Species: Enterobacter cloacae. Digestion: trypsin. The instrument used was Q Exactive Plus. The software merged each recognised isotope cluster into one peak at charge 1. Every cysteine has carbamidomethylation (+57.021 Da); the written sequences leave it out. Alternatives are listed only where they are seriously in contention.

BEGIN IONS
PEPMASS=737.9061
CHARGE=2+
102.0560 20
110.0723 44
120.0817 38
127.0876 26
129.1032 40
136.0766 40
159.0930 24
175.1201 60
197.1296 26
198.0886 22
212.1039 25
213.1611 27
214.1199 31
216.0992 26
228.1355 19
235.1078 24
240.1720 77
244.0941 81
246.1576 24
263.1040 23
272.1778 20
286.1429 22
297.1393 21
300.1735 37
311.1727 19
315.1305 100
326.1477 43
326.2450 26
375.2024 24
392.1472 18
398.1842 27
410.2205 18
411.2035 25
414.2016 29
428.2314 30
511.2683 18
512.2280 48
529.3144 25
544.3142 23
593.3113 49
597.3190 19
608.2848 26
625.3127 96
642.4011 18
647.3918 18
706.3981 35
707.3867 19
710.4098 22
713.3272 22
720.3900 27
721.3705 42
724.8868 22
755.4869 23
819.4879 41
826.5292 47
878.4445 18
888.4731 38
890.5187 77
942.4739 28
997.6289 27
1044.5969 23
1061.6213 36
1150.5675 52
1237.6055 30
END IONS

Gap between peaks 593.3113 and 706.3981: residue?
The two peaks differ by 113.0868; this matches leucine or isoleucine (L/I), residue mass 113.0841.

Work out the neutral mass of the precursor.
Neutral mass: 1473.798 Da; formula: (m/z − 1.00728) × 2.

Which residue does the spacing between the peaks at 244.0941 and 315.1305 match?
The residue matching the gap of 71.0364 is alanine (A), residue mass 71.0371.

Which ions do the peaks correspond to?
- 175.1201: y1
- 593.3113: y5
- 706.3981: y6
- 819.4879: y7
- 890.5187: y8
- 1061.6213: y9
- 244.0941: b2
- 315.1305: b3
- 414.2016: b4
- 529.3144: y5-CH4SO
- 642.4011: y6-CH4SO
- 755.4869: y7-CH4SO
- 997.6289: y9-CH4SO
- 1044.5969: y9-NH3
- 216.0992: a2
- 102.0560: imm(E)

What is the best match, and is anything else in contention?
NEAVK[+43.0058]ALLSM[+15.9949]AIR
Confidence in the match: 0.90

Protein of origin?
Phosphoenolpyruvate synthase (TUM16652_02120, A0ABD0BJ94), residues 727 to 739 (other genes whose proteins hold it: 1).

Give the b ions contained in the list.
b2, b3 and b4.

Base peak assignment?
Peak at m/z 315.1305, assigned b3: the first 3 residues (NEA), charge 1+.

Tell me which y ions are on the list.
y1, y5, y6, y7, y8 and y9.